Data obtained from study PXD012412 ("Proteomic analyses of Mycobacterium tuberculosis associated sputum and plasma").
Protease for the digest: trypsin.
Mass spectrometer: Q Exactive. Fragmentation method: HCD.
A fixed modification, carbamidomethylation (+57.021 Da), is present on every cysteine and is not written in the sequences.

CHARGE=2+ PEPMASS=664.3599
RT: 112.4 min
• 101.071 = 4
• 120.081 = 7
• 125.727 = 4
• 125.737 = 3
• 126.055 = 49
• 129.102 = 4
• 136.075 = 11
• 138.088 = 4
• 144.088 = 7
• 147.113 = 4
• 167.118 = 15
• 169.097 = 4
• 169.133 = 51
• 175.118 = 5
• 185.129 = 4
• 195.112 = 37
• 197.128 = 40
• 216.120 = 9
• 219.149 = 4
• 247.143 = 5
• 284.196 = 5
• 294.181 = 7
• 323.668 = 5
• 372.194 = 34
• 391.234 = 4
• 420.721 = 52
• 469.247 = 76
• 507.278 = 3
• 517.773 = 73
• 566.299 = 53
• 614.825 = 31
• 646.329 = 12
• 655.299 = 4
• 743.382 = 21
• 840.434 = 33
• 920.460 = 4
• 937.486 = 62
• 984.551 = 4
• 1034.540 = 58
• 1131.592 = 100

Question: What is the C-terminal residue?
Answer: That is arginine (R).

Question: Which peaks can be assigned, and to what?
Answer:
  136.08 imm. Y
  167.12 int(PP-CO)
  169.13 a2
  175.12 y1
  195.11 int(PP)
  197.13 b2
  294.18 b3
  323.67 y6++
  372.19 y7++
  391.23 b4
  420.72 y8++
  469.25 y9++
  517.77 y10++
  566.30 y11++
  614.83 y12++
  646.33 y6
  743.38 y7
  840.43 y8
  920.46 y9-NH3
  937.49 y9
  1034.54 y10
  1131.59 y11

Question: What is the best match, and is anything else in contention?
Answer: VPPPPPPPYGPGR
ID confidence: near certain